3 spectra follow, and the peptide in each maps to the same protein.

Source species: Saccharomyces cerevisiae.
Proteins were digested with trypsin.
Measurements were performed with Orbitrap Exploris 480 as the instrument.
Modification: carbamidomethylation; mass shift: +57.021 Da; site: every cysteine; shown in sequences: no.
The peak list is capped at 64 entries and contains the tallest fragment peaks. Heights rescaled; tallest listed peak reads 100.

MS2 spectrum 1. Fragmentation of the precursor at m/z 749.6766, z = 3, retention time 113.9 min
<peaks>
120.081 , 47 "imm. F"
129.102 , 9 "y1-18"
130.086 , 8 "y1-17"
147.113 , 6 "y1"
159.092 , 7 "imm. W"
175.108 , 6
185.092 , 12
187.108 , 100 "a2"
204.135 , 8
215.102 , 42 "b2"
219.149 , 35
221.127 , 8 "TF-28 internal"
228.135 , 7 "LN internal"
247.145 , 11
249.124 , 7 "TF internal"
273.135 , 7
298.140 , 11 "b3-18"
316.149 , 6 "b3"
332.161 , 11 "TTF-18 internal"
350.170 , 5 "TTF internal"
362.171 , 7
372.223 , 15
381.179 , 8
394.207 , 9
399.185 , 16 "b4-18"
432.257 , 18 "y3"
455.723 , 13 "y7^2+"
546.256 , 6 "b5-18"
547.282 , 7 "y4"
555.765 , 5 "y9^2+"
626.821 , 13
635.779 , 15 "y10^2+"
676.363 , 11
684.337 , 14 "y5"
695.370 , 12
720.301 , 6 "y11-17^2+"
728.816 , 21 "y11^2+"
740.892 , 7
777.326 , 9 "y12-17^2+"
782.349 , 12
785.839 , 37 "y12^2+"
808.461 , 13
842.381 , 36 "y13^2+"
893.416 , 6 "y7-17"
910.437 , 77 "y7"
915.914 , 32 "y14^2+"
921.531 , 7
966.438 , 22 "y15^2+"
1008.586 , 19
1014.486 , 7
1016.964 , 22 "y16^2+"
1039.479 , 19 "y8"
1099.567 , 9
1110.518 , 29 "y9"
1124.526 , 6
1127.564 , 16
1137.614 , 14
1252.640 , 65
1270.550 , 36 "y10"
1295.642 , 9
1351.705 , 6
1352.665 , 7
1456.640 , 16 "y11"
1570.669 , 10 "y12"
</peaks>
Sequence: DVTTFLNWCAEPEHDERK
Assignment confidence: 99%

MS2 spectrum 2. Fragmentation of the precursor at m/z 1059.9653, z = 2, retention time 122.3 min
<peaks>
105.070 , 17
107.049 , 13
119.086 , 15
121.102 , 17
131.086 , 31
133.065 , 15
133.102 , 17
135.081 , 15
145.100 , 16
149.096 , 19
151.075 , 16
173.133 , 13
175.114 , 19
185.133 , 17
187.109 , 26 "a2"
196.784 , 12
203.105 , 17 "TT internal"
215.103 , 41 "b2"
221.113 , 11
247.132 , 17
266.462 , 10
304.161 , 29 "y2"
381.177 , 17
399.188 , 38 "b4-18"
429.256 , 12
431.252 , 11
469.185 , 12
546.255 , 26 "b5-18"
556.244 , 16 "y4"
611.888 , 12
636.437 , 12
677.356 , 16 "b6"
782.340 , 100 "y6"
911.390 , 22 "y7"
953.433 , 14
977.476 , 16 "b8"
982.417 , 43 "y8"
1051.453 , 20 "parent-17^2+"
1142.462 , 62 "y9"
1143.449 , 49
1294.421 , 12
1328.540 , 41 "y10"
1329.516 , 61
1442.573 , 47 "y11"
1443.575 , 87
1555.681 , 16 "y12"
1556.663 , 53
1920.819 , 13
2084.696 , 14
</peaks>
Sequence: DVTTFLNWCAEPEHDER
Assignment confidence: 99%

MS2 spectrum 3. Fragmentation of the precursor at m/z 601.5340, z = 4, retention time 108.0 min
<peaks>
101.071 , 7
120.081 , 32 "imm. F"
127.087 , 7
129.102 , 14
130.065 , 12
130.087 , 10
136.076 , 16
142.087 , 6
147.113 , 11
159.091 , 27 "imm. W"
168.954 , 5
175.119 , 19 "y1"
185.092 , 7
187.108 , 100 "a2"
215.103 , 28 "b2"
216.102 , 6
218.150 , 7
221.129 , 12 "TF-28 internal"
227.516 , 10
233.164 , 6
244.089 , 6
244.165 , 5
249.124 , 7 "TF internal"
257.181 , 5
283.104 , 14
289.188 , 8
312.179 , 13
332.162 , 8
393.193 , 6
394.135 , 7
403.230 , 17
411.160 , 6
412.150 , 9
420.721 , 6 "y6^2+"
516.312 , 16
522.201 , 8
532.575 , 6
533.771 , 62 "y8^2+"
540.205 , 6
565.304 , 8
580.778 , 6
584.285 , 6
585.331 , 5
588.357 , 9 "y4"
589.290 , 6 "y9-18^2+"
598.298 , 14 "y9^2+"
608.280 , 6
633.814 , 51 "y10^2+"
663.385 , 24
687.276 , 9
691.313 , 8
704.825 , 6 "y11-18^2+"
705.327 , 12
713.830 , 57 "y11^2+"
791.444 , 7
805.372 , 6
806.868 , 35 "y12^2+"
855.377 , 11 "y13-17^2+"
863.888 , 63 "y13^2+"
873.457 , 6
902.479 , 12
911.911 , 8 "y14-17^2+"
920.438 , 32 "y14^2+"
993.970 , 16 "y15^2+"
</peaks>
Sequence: DVTTFLNWCAEPEHDERKR
Assignment confidence: 99%

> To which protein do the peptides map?
Cytochrome c1, heme protein, mitochondrial (CYT1, P07143).

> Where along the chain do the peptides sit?
DVTTFLNWCAEPEHDER (250-266), DVTTFLNWCAEPEHDERK (250-267), DVTTFLNWCAEPEHDERKR (250-268).

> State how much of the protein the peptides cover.
19 of the 309 residues, or 6%.